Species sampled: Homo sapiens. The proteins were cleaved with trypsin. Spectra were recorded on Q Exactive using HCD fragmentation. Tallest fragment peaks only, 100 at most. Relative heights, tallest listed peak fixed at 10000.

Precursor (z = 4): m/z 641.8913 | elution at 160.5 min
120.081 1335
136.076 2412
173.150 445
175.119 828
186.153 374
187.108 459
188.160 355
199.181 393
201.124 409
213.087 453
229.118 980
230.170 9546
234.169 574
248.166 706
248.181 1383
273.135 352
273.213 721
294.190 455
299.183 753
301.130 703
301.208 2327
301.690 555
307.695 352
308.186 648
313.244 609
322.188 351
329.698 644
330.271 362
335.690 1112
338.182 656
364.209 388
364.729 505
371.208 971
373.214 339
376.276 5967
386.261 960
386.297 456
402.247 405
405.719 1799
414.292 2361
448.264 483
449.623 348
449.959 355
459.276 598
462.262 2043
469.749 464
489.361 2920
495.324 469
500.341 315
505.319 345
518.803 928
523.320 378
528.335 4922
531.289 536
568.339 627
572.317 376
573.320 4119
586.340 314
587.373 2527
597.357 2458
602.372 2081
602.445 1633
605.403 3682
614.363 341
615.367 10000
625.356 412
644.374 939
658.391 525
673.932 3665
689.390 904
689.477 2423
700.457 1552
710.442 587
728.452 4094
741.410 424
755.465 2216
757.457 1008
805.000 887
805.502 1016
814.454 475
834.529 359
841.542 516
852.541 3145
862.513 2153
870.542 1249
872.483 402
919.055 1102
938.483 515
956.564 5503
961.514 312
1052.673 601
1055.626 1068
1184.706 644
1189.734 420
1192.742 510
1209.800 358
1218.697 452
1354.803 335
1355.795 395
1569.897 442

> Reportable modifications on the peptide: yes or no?
Yes, it bears a TMT 6/10/11-plex tag on the N-terminus, a TMT 6/10/11-plex tag on K11 and a TMT 6/10/11-plex tag on K16.

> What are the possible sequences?
  (+229.16)-ALNSIIDVYHK(+229.16)YSLIK(+229.16)	very strong

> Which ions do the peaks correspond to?
615.37 (b4), 230.17 (cleaved tag), 376.28 (y1), 956.56 (b7), 528.34 (b3), 728.45 (b5), 605.40 (y6²⁺), 673.93 (y7²⁺), 852.54 (y5), 489.36 (y2), 587.37 (a4), 597.36 (b4-H2O), 689.48 (y4), 136.08 (imm Y), 414.29 (b2), 301.21 (b1), 755.47 (y8²⁺), 862.51 (y10²⁺), 602.45 (y3), 700.46 (a5), 919.06 (y11²⁺), 1055.63 (b8), 805.50 (y9²⁺ iso1), 757.46 (internal-VYHK(+229.16)), 229.12 (internal-ID), 805.00 (y9²⁺), 273.21 (a1), 301.13 (internal-YH), 710.44 (b5-H2O), 658.39 (internal-YHK(+229.16)), 841.54 (b6), 495.32 (internal-HK(+229.16)), 386.30 (a2), 1218.70 (b9), 201.12 (internal-SI), 834.53 (y5-H2O), 1209.80 (y6), 449.96 (y7³⁺ iso1), 273.14 (internal-YH-CO), 449.62 (y7³⁺), 500.34 (a3)